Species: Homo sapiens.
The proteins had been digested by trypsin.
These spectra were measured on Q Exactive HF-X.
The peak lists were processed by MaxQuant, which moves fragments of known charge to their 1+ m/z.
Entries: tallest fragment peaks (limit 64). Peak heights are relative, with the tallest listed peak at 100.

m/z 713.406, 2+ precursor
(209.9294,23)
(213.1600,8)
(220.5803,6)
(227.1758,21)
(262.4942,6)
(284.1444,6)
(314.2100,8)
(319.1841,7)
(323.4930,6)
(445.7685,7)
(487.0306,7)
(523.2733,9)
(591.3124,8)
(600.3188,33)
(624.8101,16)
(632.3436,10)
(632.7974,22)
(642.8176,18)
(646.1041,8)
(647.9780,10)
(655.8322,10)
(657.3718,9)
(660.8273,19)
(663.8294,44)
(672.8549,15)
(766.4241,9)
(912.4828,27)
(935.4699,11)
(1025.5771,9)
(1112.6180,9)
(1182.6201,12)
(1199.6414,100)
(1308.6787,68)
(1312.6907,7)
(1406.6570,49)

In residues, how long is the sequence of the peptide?
Peptide length = 12 residues.

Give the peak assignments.
b2+ at 227.1758, b3+ at 314.2100, y4+ at 523.2733, y10-H2O++ at 591.3124, y10++ at 600.3188, y6-NH3+ at 766.4241, y7+ at 912.4828, y8+ at 1025.5771, y9+ at 1112.6180, y10-NH3+ at 1182.6201, y10+ at 1199.6414, y11+ at 1312.6907

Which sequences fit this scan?
IISSIEQK[+4.0251]EENK[+4.0251]
Conf.: firm